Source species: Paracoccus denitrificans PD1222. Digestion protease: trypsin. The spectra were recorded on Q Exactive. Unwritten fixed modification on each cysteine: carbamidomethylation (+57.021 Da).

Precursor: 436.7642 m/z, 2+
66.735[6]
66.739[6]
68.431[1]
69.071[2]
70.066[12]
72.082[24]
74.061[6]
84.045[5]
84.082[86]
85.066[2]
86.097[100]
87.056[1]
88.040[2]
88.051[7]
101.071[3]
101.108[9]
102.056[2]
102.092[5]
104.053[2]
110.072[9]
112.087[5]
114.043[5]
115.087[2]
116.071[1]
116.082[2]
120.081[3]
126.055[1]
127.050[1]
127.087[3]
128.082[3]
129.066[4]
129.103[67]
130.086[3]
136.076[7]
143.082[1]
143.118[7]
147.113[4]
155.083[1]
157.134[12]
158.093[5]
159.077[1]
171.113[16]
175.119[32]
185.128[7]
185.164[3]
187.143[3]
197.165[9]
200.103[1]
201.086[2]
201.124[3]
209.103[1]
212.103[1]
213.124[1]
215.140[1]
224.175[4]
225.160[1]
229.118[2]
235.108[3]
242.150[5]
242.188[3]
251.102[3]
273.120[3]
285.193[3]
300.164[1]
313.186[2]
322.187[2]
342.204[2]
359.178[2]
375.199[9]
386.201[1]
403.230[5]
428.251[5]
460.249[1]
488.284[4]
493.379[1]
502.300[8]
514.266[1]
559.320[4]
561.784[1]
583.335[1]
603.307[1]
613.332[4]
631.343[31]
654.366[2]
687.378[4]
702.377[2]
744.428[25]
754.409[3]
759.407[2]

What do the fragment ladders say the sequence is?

The 2+ precursor ion, m/z 436.7642, has neutral mass 871.514 Da.

Stepping through the y ions from the C-terminus, beginning from water plus a proton (19.018):
y1 175.119: +156.101 = R
y3 403.230: +228.111 = a gap that may be D + L/I, or E + V, or M + P (this step gives no order)
y4 502.300: +99.070 = V
y5 631.343: +129.043 = E
y6 744.428: +113.085 = L/I
End of the y ladder to MH+: 128.09 = K

From these steps alone: KLEV[228.111 Da]R. Each L may be isoleucine.

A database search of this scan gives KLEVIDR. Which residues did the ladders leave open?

Gap 228.111 -> ID (228.111)
The whole peptide comes to 871.513 Da, against 871.514 measured.

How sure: 99%
Identified fragments: immonium V at 72.08; immonium E-H2O at 84.05; immonium K-NH3 at 84.08; immonium L/I at 86.10; immonium D at 88.04; a1 at 101.11; immonium E at 102.06; immonium R-NH3 at 112.09; y1-NH3 at 158.09; y1 at 175.12; b2-H2O at 224.18; b2-NH3 at 225.16; b2 at 242.19; y2-NH3 at 273.12; int LEV at 342.20; y3-NH3 at 386.20; y3 at 403.23; precursor-NH3++ at 428.25; y4 at 502.30; y5-H2O at 613.33; y5 at 631.34; y6 at 744.43